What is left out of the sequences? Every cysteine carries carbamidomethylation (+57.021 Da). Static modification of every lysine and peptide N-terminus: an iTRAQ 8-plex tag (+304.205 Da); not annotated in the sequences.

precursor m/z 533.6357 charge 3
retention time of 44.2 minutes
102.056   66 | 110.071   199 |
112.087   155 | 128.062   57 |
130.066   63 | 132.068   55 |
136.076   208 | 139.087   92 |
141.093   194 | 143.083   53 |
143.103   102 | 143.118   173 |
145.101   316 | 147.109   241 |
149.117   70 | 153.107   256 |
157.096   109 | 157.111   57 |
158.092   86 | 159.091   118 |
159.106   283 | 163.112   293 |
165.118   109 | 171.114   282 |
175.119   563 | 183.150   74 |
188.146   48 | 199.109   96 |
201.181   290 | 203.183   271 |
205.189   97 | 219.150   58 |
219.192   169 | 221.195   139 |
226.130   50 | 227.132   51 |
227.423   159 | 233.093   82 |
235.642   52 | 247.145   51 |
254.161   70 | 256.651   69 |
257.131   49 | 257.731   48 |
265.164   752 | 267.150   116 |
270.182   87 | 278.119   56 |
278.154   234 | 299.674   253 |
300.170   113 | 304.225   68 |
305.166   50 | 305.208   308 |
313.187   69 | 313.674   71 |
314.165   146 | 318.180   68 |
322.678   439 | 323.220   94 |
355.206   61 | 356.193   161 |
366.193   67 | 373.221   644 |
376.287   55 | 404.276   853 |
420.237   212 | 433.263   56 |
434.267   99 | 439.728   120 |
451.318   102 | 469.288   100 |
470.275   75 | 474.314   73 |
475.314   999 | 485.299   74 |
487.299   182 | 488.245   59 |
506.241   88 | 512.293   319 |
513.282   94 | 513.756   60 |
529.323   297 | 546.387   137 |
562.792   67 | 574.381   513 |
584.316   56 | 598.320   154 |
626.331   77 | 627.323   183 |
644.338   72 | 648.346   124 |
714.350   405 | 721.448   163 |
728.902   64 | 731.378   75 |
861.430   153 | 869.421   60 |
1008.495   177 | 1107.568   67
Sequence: VAVFFSN[Deamidated]RPTR, probability 0.99
PTMs: deamidation on N7
Elemental formula: C66[13C]7H115N20[15N]O19
Monoisotopic mass: 1597.8883 Da
Mass error: -1.9 ppm
Backbone bonds with an ion: 9 of 10
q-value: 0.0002
Peak identities:
  475.314 b2
  404.276 b1
  265.164 y4++
  373.221 y3
  175.119 y1
  574.381 b3
  322.678 y5++
  714.350 y6-NH3
  512.293 y4-NH3
  529.323 y4
  171.114 int(AV)
  627.323 y5-NH3
  1008.495 y8-NH3
  143.118 int(AV-CO)
  721.448 b4
  356.193 y3-NH3
  112.087 immonium R-NH3
  598.320 y10++
  861.430 y7-NH3
  314.165 y5-NH3++
  546.387 a3
  439.728 y7++
  199.109 int(PT)
  158.092 y1-NH3
  626.331 y5-H2O
  731.378 y6
  644.338 y5
  313.674 y5-H2O++
  254.161 int(RP)
  256.651 y4-NH3++
  318.180 int(AVF)
  1107.568 y9-NH3
  366.193 y6++
  562.792 y9++
  355.206 y3-H2O
  219.150 int(VF-CO)
  376.287 a1
  247.145 int(VF)

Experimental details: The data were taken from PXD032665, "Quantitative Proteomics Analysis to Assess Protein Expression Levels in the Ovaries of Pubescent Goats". Sample species: Capra hircus. The sample: strain: Anhui white goat; material: ovary; itraq mix: prepubertal and pubertal ovaries. The protein sample was treated with trypsin for digestion. The instrument was Q Exactive HF.